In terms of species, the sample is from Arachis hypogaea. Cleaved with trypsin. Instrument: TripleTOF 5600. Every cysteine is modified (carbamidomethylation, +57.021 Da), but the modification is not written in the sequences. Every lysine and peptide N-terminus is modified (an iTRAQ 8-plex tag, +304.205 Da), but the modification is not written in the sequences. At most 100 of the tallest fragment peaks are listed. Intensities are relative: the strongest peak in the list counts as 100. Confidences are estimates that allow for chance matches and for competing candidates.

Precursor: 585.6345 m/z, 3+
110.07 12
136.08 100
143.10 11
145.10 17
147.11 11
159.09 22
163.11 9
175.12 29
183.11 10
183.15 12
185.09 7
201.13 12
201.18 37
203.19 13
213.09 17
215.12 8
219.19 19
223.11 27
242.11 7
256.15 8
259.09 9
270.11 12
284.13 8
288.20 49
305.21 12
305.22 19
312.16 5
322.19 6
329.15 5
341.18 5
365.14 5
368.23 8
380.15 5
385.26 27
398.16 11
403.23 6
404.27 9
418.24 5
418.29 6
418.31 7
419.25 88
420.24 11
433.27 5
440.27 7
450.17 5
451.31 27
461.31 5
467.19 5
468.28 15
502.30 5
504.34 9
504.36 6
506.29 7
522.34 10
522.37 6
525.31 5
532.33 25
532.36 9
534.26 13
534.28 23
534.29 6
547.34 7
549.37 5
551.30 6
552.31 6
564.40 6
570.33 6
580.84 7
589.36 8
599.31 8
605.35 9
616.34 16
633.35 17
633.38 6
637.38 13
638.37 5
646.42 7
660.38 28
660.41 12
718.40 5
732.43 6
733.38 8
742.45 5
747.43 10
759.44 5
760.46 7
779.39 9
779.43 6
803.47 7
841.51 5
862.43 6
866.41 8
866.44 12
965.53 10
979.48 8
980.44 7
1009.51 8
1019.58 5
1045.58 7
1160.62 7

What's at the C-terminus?
Arginine, symbol R.

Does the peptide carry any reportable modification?
Modifications to report: none.

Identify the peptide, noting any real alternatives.
DNVLFGSAFDPIR [0.99]

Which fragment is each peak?
y(1): 175.12
y(2): 288.20
y(3)-NH3: 368.23
y(3): 385.26
b(1): 420.24
a(2): 506.29
b(2): 534.28
a(3): 605.35
b(3): 633.35
y(6): 718.40
y(8): 862.43
y(9): 1009.51

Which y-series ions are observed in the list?
y1, y2, y3, y6, y8 and y9.

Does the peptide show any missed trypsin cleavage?
The peptide contains none.